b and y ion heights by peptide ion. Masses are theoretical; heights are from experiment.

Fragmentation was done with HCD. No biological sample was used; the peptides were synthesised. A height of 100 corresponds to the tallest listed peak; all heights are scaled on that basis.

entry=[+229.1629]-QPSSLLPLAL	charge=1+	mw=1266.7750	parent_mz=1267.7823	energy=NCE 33
# Product m/z	I(rel)	ion
358.229	57	b1
413.276	13	y4
455.282	2	b2
526.360	3	y5
542.314	7	b3
629.346	29	b4
742.430	83	b5
855.514	100	b6
910.561	4	y9
952.567	3	b7
1065.651	11	b8
1136.688	8	b9

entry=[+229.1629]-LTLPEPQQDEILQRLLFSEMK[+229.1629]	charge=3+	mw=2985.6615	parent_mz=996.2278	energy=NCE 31
# Product m/z	I(rel)	ion
444.302	12	b2
557.386	38	b3
783.481	25	b5
868.503	38	y12++
1102.601	50	y16++
1215.649	100	y18++
1272.191	12	y19++
1322.714	38	y20++

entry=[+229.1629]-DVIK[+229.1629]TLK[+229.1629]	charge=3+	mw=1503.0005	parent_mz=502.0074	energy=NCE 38
# Product m/z	I(rel)	ion
345.197	100	b1
376.276	70	y1
444.266	45	b2
457.807	35	b4++
474.336	40	y4++
489.360	34	y2
508.331	40	b5++
530.878	46	y5++
557.350	31	b3
564.873	32	b6++
580.413	89	y6++
590.407	41	y3
914.608	2	b4
947.665	3	y4

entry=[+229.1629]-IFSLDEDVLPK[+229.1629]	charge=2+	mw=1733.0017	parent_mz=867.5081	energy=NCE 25
# Product m/z	I(rel)	ion
343.254	25	b1
473.328	100	y2
490.323	10	b2
577.355	10	b3
586.413	18	y3
685.481	26	y4
690.439	11	b4
800.508	5	y5
805.466	22	b5
929.551	12	y6
934.508	5	b6
1044.578	6	y7
1049.535	23	b7
1148.604	13	b8
1261.688	29	b9
1391.762	6	y10

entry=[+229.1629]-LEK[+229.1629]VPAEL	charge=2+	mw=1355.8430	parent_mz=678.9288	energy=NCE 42
# Product m/z	I(rel)	ion
132.102	7	y1
261.145	5	y2
332.182	5	y3
343.254	55	b1
429.234	28	y4
464.815	100	b4++
472.297	79	b2
513.342	16	b5++
528.303	3	y5
548.860	41	b6++
613.381	31	b7++
829.555	31	b3
885.561	8	y6
928.623	8	b4
1014.603	8	y7

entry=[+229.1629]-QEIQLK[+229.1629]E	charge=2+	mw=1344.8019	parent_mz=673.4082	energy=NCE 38
# Product m/z	I(rel)	ion
358.229	57	b1
487.271	100	b2
505.318	51	y2
599.882	56	b6++
600.355	79	b3
618.402	36	y3
728.414	70	b4
746.461	42	y4
841.498	37	b5
859.545	42	y5
988.588	28	y6

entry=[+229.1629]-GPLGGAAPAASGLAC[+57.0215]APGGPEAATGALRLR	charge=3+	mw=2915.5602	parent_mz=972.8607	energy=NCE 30
# Product m/z	I(rel)	ion
175.119	36	y1
287.192	50	b1
288.203	7	y2
464.788	86	y9++
497.328	29	b3
554.350	14	b4
577.836	14	y11++
606.346	14	y12++
611.371	14	b5
682.409	21	b6
683.383	79	y14++
718.902	21	y15++
753.446	93	b7
798.917	14	y16++
834.436	14	y17++
919.489	21	y19++
921.536	14	b9
928.569	7	y9
992.573	21	b10
1079.605	14	b11
1082.568	57	y23++
1118.087	29	y24++
1136.626	29	b12
1153.605	14	y25++
1182.116	43	y26++
1210.627	79	y27++
1249.710	21	b13
1267.169	7	y28++
1315.190	21	b28++
1315.695	100	y29++
1320.747	21	b14
1365.760	43	y14
1371.732	43	b29++
1480.778	14	b15
1551.815	36	b16
1989.006	7	b21

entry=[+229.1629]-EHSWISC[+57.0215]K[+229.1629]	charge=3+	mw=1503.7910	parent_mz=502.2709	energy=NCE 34
# Product m/z	I(rel)	ion
248.639	11	b2++
268.657	7	y2++
292.156	20	b3++
312.173	4	y3++
359.213	12	b1
368.715	1	y4++
376.276	31	y1
385.195	41	b4++
441.737	1	b5++
485.253	3	b6++
536.306	30	y2
583.304	48	b3
623.338	100	y3
736.422	20	y4
769.383	11	b4
922.502	2	y5

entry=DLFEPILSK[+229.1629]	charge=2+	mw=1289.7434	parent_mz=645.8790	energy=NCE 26
# Product m/z	I(rel)	ion
229.118	17	b2
376.187	24	b3
376.276	11	y1
393.768	60	y5++
458.289	8	y6++
463.308	26	y2
505.229	18	b4
576.392	21	y3
689.476	3	y4
715.366	2	b6
786.529	100	y5
828.450	2	b7
915.571	7	y6

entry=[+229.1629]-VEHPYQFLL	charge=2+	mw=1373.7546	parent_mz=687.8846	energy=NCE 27
# Product m/z	I(rel)	ion
245.186	3	y2
392.254	1	y3
428.232	8	b5++
458.281	2	b2
492.261	62	b6++
520.313	2	y4
565.795	100	b7++
595.340	24	b3
622.337	49	b8++
780.429	4	y6
855.456	6	b5
983.515	3	b6
1130.583	1	b7